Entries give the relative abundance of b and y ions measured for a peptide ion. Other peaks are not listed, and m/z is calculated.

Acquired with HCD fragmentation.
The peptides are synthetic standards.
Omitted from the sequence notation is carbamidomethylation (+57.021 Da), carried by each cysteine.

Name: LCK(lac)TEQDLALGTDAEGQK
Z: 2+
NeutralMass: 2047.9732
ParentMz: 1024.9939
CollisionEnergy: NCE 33
msms:
- [147.1128, 13, "y1"]
- [332.1928, 45, "y3"]
- [461.2354, 22, "y4"]
- [532.2725, 38, "y5"]
- [647.2995, 21, "y6"]
- [704.3284, 21, "b5"]
- [748.3472, 18, "y7"]
- [805.3687, 100, "y8"]
- [918.4527, 60, "y9"]
- [989.4898, 56, "y10"]
- [1102.5739, 24, "y11"]
- [1217.6008, 30, "y12"]
- [1345.6594, 11, "y13"]
- [1402.6882, 11, "b12"]
- [1474.7020, 20, "y14"]
- [1575.7496, 26, "y15"]

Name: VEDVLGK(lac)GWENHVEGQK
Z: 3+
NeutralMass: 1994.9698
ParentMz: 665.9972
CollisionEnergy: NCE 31
msms:
- [138.0893, 1, "y2++"]
- [147.1128, 33, "y1"]
- [229.1183, 76, "b2"]
- [275.1714, 6, "y2"]
- [332.1928, 25, "y3"]
- [344.1452, 100, "b3"]
- [406.2065, 2, "y7++"]
- [443.2137, 28, "b4"]
- [461.2354, 26, "y4"]
- [556.2977, 4, "b5"]
- [560.3038, 11, "y5"]
- [563.7675, 6, "y9++"]
- [592.2782, 22, "y10++"]
- [692.3362, 14, "y11++"]
- [697.3628, 11, "y6"]
- [720.8469, 71, "y12++"]
- [768.3781, 8, "b13++"]
- [777.3890, 68, "y13++"]
- [811.4057, 11, "y7"]
- [826.9232, 6, "y14++"]
- [884.4366, 33, "y15++"]
- [940.4483, 29, "y8"]
- [948.9579, 12, "y16++"]
- [1126.5276, 9, "y9"]
- [1183.5491, 45, "y10"]
- [1185.5786, 2, "b10"]
- [1383.6652, 5, "y11"]
- [1436.6804, 4, "b12"]
- [1440.6866, 20, "y12"]
- [1535.7489, 1, "b13"]
- [1553.7706, 1, "y13"]

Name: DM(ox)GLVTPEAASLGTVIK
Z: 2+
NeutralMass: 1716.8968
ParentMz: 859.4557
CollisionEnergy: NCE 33
msms:
- [147.1128, 21, "y1"]
- [260.1969, 11, "y2"]
- [263.0696, 51, "b2"]
- [320.0911, 91, "b3"]
- [433.1751, 42, "b4"]
- [460.3130, 6, "y4"]
- [517.3344, 13, "y5"]
- [532.2436, 10, "b5"]
- [543.3137, 3, "y11++"]
- [630.4185, 7, "y6"]
- [717.4505, 14, "y7"]
- [788.4876, 10, "y8"]
- [859.3866, 35, "b8"]
- [859.5247, 96, "y9"]
- [1085.6201, 100, "y11"]
- [1186.6677, 78, "y12"]
- [1285.7362, 41, "y13"]
- [1455.8417, 10, "y15"]

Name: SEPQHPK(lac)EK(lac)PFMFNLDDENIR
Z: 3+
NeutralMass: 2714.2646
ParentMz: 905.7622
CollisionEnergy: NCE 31
msms:
- [175.1190, 100, "y1"]
- [217.0819, 47, "b2"]
- [266.1479, 4, "y4++"]
- [288.2030, 20, "y2"]
- [381.1748, 4, "y6++"]
- [402.2459, 17, "y3"]
- [531.2885, 20, "y4"]
- [568.2725, 7, "y9++"]
- [603.2935, 27, "b9++"]
- [646.3155, 30, "y5"]
- [651.8199, 7, "b10++"]
- [725.3541, 18, "b11++"]
- [755.8534, 4, "y12++"]
- [761.3424, 70, "y6"]
- [855.9114, 11, "y13++"]
- [864.4085, 8, "b13++"]
- [874.4265, 13, "y7"]
- [876.4210, 14, "b7"]
- [920.4327, 9, "y14++"]
- [988.4694, 52, "y8"]
- [1005.4636, 19, "b8"]
- [1135.5378, 53, "y9"]
- [1137.5466, 9, "y17++"]
- [1201.5759, 6, "y18++"]
- [1205.5797, 44, "b9"]
- [1214.5417, 9, "b19++"]
- [1266.5784, 23, "y10"]
- [1413.6467, 2, "y11"]
- [1510.6995, 8, "y12"]
- [1580.7413, 8, "b12"]

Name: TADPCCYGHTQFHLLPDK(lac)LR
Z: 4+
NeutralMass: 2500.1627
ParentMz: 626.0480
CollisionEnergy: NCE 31
msms:
- [173.0921, 90, "b2"]
- [175.1190, 19, "y1"]
- [288.1190, 36, "b3"]
- [288.2030, 5, "y2"]
- [302.1767, 3, "y4++"]
- [350.7030, 21, "y5++"]
- [407.2451, 5, "y6++"]
- [488.3191, 23, "y3"]
- [526.2913, 6, "y12+++"]
- [532.3166, 6, "y8++"]
- [545.2985, 3, "y13+++"]
- [603.3461, 4, "y4"]
- [605.8508, 1, "y9++"]
- [700.3988, 100, "y5"]
- [720.4039, 6, "y11++"]
- [777.0333, 50, "y18+++"]
- [788.9333, 1, "y12++"]
- [813.4828, 26, "y6"]
- [817.4441, 12, "y13++"]
- [898.9758, 4, "y14++"]
- [926.5670, 21, "y7"]
- [1063.6259, 5, "y8"]
- [1107.5328, 2, "y17++"]
- [1210.6942, 2, "y9"]